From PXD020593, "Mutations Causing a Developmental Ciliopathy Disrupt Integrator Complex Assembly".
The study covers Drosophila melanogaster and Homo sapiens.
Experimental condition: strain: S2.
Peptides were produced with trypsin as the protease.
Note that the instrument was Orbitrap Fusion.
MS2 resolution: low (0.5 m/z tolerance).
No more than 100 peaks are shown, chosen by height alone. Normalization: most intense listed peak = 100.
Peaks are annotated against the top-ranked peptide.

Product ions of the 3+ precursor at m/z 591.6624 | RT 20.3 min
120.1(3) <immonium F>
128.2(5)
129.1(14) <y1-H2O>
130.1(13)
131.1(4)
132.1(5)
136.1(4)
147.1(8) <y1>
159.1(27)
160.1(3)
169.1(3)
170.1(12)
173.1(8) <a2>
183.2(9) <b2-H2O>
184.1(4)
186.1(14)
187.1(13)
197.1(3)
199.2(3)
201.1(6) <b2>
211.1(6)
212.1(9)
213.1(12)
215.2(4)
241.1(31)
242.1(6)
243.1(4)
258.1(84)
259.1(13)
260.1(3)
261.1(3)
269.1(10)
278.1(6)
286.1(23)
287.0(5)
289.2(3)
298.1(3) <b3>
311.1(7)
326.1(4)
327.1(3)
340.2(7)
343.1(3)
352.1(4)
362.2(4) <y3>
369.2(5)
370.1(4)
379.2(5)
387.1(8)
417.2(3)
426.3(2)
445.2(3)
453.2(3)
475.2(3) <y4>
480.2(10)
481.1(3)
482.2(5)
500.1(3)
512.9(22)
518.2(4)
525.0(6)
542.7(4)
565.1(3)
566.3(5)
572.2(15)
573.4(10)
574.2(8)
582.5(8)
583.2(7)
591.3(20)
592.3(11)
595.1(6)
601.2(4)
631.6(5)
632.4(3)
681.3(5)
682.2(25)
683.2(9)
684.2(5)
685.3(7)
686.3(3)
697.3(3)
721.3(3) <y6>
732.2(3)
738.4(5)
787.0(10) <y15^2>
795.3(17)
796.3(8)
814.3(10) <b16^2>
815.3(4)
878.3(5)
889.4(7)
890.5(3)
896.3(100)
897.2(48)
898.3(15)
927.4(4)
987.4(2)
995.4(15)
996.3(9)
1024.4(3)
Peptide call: VTPNVMGGKPAFVITNK (strong, 90%)
Elemental formula: C80H133N21O22S | Precursor mass error: -0.1 ppm | Explained intensity: 9% | Species: Drosophila melanogaster | Measured neutral mass: 1771.965 Da | Order not shown by the fragments: V1-T2, N4-A11, F12-V13, T15-N16